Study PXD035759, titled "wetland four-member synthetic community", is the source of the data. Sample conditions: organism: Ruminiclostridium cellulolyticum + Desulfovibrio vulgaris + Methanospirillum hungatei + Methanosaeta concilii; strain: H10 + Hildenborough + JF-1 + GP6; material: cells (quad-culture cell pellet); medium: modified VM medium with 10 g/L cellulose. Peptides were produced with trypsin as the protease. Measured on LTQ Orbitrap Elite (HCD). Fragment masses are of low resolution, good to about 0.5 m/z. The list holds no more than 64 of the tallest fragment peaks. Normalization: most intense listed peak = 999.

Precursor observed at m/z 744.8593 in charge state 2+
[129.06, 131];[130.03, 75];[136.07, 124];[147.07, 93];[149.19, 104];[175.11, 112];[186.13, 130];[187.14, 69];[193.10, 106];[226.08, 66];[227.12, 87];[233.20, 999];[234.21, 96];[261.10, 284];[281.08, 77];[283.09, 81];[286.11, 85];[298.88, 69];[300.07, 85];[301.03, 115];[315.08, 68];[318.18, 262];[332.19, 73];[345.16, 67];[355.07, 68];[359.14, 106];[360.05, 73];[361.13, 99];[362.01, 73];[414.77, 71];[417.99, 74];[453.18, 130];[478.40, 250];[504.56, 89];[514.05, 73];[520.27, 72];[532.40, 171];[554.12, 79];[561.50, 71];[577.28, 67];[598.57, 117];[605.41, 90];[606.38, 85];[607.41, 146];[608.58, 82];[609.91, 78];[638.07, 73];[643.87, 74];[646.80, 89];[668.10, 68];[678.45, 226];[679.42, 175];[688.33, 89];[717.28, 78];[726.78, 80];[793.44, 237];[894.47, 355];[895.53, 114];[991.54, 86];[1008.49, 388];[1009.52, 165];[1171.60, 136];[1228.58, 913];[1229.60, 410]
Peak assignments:
233.20,a(2)
1228.58,y(11)
1229.60,y(11) 13C
1008.49,y(9)
894.47,y(8)
261.10,b(2)
318.18,b(3)
478.40,y(4)
793.44,y(7)
678.45,y(6)
1009.52,y(9) 13C
607.41,y(5)
1171.60,y(10)
136.07,imm. Y
895.53,y(8) 13C
175.11,y(1)
991.54,y(9)-NH3
577.28,b(5)-H2O
First choice: FIGYNTDAEGFVR
Conf.: 0.99
Elemental formula: C68H97N17O21
Mass error: -0.3 ppm
Backbone bonds with an ion: 9 of 12
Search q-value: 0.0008
From protein: Shikimate dehydrogenase (NADP(+)) (aroE, B8I7B9)
Organism: Ruminiclostridium cellulolyticum
Measured neutral mass: 1487.704 Da
Residues whose order the peaks leave open: F1-I2, G10-V12